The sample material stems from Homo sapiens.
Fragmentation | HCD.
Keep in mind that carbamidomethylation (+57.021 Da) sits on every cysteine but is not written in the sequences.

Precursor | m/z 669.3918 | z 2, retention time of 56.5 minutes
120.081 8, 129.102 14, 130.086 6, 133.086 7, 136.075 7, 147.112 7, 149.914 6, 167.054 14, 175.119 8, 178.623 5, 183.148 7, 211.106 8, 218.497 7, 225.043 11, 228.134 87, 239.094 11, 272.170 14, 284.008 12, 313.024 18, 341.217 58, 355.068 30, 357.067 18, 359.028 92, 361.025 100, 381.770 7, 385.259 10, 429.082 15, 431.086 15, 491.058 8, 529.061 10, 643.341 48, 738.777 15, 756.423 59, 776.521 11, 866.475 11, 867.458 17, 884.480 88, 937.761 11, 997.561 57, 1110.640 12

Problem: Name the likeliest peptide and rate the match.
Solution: LNLLQLEELPR
Chance of being right: 99%

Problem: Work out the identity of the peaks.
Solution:
175.119: y_1
211.106: b_2-17
228.134: b_2
272.170: y_2
341.217: b_3
385.259: y_3
643.341: y_5
756.423: y_6
866.475: y_7-18
867.458: y_7-17
884.480: y_7
997.561: y_8
1110.640: y_9

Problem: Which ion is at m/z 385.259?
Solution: The ion observed at m/z 385.259 is y_3. It represents the last 3 residues (LPR), charge 1+.